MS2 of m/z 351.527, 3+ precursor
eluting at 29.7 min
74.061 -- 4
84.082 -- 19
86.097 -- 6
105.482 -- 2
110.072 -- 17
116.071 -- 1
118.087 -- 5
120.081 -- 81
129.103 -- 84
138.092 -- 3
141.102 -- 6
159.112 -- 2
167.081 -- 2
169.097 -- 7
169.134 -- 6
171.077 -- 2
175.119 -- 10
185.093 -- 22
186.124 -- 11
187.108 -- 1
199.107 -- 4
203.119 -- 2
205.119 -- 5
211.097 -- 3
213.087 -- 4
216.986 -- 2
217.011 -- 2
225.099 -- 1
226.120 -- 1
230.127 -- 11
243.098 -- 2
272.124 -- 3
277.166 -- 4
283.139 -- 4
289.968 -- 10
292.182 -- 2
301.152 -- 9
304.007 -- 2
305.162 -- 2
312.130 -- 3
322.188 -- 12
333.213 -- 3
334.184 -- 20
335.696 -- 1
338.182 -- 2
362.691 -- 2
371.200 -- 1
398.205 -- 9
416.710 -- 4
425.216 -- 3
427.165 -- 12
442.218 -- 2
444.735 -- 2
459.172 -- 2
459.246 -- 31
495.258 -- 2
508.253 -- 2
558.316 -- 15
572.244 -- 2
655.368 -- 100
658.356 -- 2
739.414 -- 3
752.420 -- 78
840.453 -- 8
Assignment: GKDPPVHFR - 99%
Elemental formula: C48H73N15O12; Monoisotopic mass: 1051.5563 Da; Backbone bonds with an ion: 7 of 8; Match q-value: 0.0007; Protein: Zinc finger protein 785 (ZNF785, A8K8V0); Organism: Homo sapiens; Order not shown by the fragments: G1-K2
Peak assignments:
84.082 immonium K-NH3
110.072 immonium H
120.081 immonium F
169.097 b2-NH3
175.119 y1
185.093 int. DP-CO
186.124 b2
213.087 int. DP
230.127 y3²⁺
283.139 b3-H2O
301.152 b3
305.162 y2-NH3
322.188 y2
398.205 b4
442.218 y3-NH3
459.246 y3
495.258 b5
558.316 y4
655.368 y5
752.420 y6

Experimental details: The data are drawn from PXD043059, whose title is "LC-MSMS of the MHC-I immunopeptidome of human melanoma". Organism(s): Homo sapiens. There was no protease digestion in this experiment. Spectra were acquired on orbitrap.